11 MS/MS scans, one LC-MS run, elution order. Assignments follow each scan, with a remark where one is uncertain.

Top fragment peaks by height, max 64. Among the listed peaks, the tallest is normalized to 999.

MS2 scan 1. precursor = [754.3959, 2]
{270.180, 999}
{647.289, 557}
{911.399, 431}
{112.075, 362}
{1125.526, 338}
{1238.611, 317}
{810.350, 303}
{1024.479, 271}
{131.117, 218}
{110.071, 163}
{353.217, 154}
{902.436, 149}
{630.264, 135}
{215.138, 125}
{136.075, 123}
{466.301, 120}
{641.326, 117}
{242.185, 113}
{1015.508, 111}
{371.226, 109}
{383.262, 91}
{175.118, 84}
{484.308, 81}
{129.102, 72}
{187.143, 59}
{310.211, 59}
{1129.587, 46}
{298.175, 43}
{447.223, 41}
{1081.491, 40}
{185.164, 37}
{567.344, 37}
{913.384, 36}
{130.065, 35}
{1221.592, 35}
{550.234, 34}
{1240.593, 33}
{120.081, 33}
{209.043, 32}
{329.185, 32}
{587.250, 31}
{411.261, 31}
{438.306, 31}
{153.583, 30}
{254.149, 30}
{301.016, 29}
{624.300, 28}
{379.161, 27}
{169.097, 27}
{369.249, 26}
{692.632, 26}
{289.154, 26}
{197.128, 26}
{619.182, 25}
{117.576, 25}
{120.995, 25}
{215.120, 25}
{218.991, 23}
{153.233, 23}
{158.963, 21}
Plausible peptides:
  IK(+27.99)LTLTYPASC(+57.02)GR 85%
  (+27.99)-IKLTLTYPASC(+57.02)GR 5%
Same sequence; the site is what is uncertain.
What each peak is, assuming the first: b2+ at 270.180 | y6+ at 647.289 | y8+ at 911.399 | y10+ at 1125.526 | y11+ at 1238.611 | y7+ at 810.350 | y9+ at 1024.479 | int. K(+27.99)LT-H2O at 353.217 | y6-NH3+ at 630.264 | int. LT at 215.138 | imm Y at 136.075 | b4-H2O+ at 466.301 | a2+ at 242.185 | int. K(+27.99)LT at 371.226 | b3+ at 383.262 | y1+ at 175.118 | b4+ at 484.308 | int. LT-CO at 187.143 | y11-NH3+ at 1221.592 | y5+ at 550.234 | int. PA at 169.097 | int. LT-H2O at 197.128

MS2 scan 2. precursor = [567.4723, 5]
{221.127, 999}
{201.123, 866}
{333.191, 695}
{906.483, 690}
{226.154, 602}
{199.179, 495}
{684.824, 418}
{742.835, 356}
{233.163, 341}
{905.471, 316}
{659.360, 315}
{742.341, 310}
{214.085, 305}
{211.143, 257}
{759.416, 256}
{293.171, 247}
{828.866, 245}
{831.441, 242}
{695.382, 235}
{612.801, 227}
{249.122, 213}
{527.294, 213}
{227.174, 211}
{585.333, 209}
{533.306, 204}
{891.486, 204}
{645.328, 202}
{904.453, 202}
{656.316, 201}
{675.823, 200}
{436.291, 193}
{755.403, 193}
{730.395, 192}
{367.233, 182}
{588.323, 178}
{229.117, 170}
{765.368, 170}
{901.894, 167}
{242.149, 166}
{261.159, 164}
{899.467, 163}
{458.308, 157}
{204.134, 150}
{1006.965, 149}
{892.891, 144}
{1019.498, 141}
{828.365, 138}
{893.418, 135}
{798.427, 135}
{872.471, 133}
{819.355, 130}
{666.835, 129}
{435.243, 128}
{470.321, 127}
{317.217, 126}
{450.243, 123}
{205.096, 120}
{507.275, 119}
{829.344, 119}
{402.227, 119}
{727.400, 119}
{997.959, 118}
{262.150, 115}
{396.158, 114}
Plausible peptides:
  TVTFM(+15.99)PKPIFGDN(+0.98)GSGMHTHQSIWK 98%
What each peak is: b2+ at 201.123 | y2+ at 333.191 | y12++ at 684.824 | y13++ at 742.341 | y15++ M+1 at 828.866 | y10++ at 612.801 | y4+ at 533.306 | y11++ at 656.316 | y12-H2O++ at 675.823 | int. PKPI at 436.291 | y16++ at 901.894 | y7+ at 899.467 | y18++ at 1006.965 | y16-H2O++ at 892.891 | y8-NH3+ at 1019.498 | y15++ at 828.365 | y6+ at 798.427 | y15-H2O++ at 819.355 | b12-H2O++ at 666.835 | y7++ at 450.243 | b9-H2O++ at 507.275 | y18-H2O++ at 997.959 | int. TFM(+15.99) at 396.158

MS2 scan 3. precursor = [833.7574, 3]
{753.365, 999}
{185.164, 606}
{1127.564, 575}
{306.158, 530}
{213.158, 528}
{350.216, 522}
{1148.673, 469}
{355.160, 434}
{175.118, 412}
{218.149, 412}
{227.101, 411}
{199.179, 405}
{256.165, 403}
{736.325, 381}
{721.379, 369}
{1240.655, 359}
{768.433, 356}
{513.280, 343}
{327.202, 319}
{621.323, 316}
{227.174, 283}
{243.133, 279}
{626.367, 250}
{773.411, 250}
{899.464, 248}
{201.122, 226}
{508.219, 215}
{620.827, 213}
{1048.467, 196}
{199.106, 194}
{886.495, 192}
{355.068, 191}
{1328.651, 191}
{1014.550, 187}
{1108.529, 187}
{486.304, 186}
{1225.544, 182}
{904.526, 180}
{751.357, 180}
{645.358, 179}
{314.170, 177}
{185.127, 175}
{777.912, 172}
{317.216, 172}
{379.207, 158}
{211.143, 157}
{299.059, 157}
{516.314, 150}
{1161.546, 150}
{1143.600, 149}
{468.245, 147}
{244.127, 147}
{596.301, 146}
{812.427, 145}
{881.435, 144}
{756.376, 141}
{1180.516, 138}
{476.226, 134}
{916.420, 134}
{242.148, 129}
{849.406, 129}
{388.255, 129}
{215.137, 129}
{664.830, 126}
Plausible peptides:
  VLHYIADSLDMPEQLQEQAVAK at M+1 99%
What each peak is: a2+ at 185.164 | b10+ at 1127.564 | b2+ at 213.158 | b3+ at 350.216 | int. PEQ at 355.160 | y2+ at 218.149 | y11+ at 1240.655 | b4+ at 513.280 | y11++ M+1 at 621.323 | b5+ at 626.367 | y7+ at 773.411 | b8+ at 899.464 | y2-NH3+ at 201.122 | y11++ at 620.827 | y8+ at 886.495 | y9+ at 1014.550 | y6+ at 645.358 | y3+ at 317.216 | y5+ at 516.314 | y10+ at 1143.600 | int. PEQL at 468.245 | int. PEQLQ at 596.301 | b7+ at 812.427 | b8-H2O+ at 881.435 | y7-NH3+ at 756.376 | int. AVA at 242.148 | y4+ at 388.255

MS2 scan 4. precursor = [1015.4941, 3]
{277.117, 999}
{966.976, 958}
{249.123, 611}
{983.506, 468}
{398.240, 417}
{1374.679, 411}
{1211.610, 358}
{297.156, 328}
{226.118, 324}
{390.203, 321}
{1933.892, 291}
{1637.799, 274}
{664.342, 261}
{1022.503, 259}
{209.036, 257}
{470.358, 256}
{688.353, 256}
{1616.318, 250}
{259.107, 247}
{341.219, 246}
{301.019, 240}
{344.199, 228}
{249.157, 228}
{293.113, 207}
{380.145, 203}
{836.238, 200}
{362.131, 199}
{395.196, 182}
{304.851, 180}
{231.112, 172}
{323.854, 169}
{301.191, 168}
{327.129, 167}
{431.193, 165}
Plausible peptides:
  EFIYESLTQPQAYVYLDYRHEGPPK at M+1 90%
What each peak is: b2+ at 277.117 | y16++ at 966.976 | a2+ at 249.123 | y8+ at 983.506 | y4+ at 398.240 | y11+ at 1374.679 | y10+ at 1211.610 | int. PQA at 297.156 | int. QP at 226.118 | b3+ at 390.203 | y6+ at 664.342 | y17-NH3++ at 1022.503 | b2-H2O+ at 259.107 | y3+ at 341.219 | int. YE at 293.113 | int. YES at 380.145

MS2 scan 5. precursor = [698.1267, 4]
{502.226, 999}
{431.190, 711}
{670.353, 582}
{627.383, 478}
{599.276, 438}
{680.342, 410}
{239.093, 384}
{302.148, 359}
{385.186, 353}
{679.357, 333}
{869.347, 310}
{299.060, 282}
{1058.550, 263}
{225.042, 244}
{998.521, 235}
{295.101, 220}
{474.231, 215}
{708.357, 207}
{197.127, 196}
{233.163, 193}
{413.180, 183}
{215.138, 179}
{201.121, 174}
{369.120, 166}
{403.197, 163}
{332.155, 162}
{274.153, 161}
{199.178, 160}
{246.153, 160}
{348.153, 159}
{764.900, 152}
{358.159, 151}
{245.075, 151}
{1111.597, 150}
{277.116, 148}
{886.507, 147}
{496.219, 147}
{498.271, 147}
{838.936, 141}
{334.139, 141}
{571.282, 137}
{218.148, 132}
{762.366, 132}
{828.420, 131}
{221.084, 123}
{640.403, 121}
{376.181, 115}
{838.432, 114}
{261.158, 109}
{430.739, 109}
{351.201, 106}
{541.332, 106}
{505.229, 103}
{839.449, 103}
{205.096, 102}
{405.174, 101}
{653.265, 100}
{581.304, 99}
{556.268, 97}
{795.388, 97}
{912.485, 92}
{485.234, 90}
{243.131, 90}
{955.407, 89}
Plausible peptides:
  LGKLEVASGGTVFLDEIGDMKPALQAK at M+2 90%
What each peak is: y6+ at 627.383 | y10+ at 1058.550 | y13++ at 708.357 | y2-NH3+ at 201.121 | y14++ at 764.900 | y8+ at 886.507 | b11-H2O++ at 498.271 | y15++ M+1 at 838.936 | y2+ at 218.148 | b6+ at 640.403 | y15++ at 838.432 | b5+ at 541.332

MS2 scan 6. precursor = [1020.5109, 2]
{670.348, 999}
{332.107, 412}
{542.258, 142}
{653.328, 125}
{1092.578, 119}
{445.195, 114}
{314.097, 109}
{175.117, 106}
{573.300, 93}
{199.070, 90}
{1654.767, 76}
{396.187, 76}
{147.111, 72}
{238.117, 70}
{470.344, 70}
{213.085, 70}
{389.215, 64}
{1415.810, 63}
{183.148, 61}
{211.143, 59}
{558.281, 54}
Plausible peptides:
  DTDLITSNTFFLPPSNQK at M+2 90%
What each peak is: y6+ at 670.348 | b3+ at 332.107 | y6-NH3+ at 653.328 | b4+ at 445.195 | b3-H2O+ at 314.097 | y5+ at 573.300 | b2-H2O+ at 199.070 | int. PPSN at 396.187 | y1+ at 147.111 | y3+ at 389.215 | int. LP-CO at 183.148 | int. LP at 211.143 | b5+ at 558.281

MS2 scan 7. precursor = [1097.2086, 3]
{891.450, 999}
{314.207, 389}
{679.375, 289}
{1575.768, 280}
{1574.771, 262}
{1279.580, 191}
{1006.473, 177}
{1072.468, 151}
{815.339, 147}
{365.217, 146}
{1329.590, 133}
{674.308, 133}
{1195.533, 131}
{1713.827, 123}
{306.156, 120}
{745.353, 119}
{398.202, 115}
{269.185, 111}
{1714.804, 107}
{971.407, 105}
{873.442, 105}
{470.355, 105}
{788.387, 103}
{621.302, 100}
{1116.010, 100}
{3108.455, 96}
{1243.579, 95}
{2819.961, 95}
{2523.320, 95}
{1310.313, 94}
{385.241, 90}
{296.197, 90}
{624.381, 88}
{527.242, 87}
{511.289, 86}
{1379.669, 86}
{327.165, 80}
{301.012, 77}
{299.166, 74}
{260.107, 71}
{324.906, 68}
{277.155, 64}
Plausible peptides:
  SLLASGITGVTGHFEAGDPVVC(+57.02)LDPDGKEFAK at M+2 90%
What each peak is: y8+ at 891.450 | b3+ at 314.207 | y6+ at 679.375 | y14+ M+1 at 1575.768 | y14+ at 1574.771 | y11+ at 1279.580 | y9+ at 1006.473 | y3+ at 365.217 | int. PDGKEF at 674.308 | b18+ at 1713.827 | int. PDGK at 398.202 | y8-H2O+ at 873.442 | y20++ at 1116.010 | b4+ at 385.241 | b3-H2O+ at 296.197 | int. PDGKE at 527.242 | b6-H2O+ at 511.289

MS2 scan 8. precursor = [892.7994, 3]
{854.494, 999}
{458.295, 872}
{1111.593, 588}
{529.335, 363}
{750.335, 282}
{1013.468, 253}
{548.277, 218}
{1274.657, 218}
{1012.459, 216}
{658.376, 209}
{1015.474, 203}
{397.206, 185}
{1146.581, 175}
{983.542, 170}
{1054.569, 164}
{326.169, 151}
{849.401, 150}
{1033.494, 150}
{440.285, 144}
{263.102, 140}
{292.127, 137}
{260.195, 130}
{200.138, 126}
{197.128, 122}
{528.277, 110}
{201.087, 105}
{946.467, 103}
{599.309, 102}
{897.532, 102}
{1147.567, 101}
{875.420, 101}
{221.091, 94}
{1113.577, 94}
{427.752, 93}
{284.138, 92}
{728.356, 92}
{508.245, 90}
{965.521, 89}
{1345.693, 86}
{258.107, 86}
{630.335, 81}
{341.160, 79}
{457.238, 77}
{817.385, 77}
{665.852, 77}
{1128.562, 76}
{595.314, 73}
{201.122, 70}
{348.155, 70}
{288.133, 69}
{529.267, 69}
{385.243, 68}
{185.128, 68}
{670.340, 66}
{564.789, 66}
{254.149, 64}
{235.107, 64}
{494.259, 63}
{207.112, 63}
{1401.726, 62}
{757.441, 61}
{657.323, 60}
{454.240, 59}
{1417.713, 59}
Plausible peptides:
  AKEQAAEFASLLAAYGAEPVEAPTIK at M+1 99%
What each peak is: y8+ at 854.494 | y4+ at 458.295 | y11+ at 1111.593 | y5+ at 529.335 | y12+ at 1274.657 | y6+ at 658.376 | b10-H2O+ at 1015.474 | int. AEPV at 397.206 | b11+ at 1146.581 | y9+ at 983.542 | y10+ at 1054.569 | int. EPV at 326.169 | b10+ at 1033.494 | y4-H2O+ at 440.285 | int. AYG at 292.127 | y2+ at 260.195 | b2+ at 200.138 | int. PV at 197.128 | b5+ at 528.277 | int. AE at 201.087 | b9+ at 946.467 | b6+ at 599.309 | b8+ at 875.420 | int. YG at 221.091 | y8++ at 427.752 | b7+ at 728.356 | b10-H2O++ at 508.245 | y9-H2O+ at 965.521 | y13+ at 1345.693 | int. EQ at 258.107 | b12++ at 630.335 | b4+ at 457.238 | b13++ at 665.852 | b11-H2O+ at 1128.562 | int. SL at 201.122 | int. AEF at 348.155 | int. ASLL at 385.243 | int. LA at 185.128 | b11-H2O++ at 564.789 | int. AY at 235.107 | int. PVEAP at 494.259 | int. AY-CO at 207.112 | b14+ at 1401.726 | y7+ at 757.441

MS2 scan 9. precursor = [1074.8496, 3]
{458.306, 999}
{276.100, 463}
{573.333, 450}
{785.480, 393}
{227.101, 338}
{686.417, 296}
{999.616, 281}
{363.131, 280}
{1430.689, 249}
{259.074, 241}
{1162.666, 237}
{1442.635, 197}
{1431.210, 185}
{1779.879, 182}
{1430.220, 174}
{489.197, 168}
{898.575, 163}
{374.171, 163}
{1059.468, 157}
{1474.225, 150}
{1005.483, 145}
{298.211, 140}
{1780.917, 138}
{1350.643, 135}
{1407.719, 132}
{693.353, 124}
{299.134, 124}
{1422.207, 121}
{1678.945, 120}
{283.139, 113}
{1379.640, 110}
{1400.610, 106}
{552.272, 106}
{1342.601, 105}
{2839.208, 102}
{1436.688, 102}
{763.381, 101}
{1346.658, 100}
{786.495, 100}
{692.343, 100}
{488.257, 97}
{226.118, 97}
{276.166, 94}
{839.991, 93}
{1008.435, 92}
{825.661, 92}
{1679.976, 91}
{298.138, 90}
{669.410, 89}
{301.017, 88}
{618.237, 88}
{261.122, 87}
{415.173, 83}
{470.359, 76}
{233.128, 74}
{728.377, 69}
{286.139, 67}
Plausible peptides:
  M(+15.99)QSPAGWREPGQTPEFDEYTIVLN(+0.98)GLLR at M+1 70%
  other 30%
What each peak is: y4+ at 458.306 | b2+ at 276.100 | y5+ at 573.333 | y7+ at 785.480 | int. EP at 227.101 | y6+ at 686.417 | y9+ at 999.616 | b3+ at 363.131 | b2-NH3+ at 259.074 | y10+ at 1162.666 | b13+ at 1442.635 | y25++ at 1430.220 | int. PEFD at 489.197 | y8+ at 898.575 | int. PEF at 374.171 | b9+ at 1059.468 | b3-CH4SO+ at 299.134 | int. PGQ at 283.139 | int. PAG at 226.118 | int. PEFDE at 618.237 | int. LN(+0.98)G at 286.139

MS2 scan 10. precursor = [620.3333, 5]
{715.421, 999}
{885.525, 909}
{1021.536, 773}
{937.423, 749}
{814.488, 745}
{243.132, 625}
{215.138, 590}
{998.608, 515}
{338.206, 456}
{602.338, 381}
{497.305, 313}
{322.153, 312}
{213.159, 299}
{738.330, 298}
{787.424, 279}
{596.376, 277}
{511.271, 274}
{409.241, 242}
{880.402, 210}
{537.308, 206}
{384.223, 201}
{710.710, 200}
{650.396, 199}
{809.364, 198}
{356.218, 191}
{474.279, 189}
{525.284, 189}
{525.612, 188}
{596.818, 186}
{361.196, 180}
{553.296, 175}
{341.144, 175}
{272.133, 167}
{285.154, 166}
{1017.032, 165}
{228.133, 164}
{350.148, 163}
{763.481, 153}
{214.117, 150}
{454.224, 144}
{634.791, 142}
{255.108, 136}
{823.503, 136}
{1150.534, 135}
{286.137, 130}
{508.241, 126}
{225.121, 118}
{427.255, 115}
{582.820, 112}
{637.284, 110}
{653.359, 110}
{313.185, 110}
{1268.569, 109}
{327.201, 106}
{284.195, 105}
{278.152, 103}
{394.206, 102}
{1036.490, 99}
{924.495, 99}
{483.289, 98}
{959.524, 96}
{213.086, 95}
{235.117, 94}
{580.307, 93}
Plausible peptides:
  DRPPDKLDAAILFAPAGDLVPHALEALDR at M+1 75%
  other 25%
What each peak is: y9+ at 1021.536 | y7+ at 787.424 | y9++ at 511.271 | y15+++ at 525.284 | b11++ at 596.818 | b2+ at 272.133 | b2-NH3+ at 255.108 | b12++ at 653.359 | y8+ at 924.495

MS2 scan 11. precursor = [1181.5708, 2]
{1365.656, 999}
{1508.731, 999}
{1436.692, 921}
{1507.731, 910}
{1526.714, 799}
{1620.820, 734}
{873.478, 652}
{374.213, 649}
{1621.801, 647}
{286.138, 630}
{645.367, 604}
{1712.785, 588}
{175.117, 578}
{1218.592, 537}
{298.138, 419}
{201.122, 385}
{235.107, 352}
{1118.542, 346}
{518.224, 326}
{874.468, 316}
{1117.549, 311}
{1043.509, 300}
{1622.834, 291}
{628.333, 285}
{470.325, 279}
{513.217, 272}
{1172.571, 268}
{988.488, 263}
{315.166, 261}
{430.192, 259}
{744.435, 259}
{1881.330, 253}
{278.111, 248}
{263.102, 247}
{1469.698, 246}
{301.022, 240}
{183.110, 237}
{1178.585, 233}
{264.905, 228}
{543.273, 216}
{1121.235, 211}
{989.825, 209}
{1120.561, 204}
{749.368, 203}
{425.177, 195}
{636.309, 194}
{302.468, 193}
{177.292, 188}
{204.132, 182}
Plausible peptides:
  DFYNSLLAAFTEDEVSAQLAR at M+2 95%
What each peak is: y12+ at 1365.656 | y14+ M+1 at 1508.731 | y13+ at 1436.692 | y14+ at 1507.731 | y15+ at 1620.820 | y8+ at 873.478 | y6+ at 645.367 | y1+ at 175.117 | y11+ at 1218.592 | a2+ at 235.107 | y10+ at 1117.549 | y6-NH3+ at 628.333 | int. NSL at 315.166 | y7+ at 744.435 | b2+ at 263.102 | int. FYN at 425.177

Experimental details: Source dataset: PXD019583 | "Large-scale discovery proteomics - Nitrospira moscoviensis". Taxon: Nitrospira moscoviensis. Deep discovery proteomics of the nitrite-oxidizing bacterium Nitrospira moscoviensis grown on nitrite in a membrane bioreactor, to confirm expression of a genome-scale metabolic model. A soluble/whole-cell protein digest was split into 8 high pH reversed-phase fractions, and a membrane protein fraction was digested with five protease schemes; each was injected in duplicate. Proteolysis: trypsin. Tandem mass spectra were obtained on Q Exactive.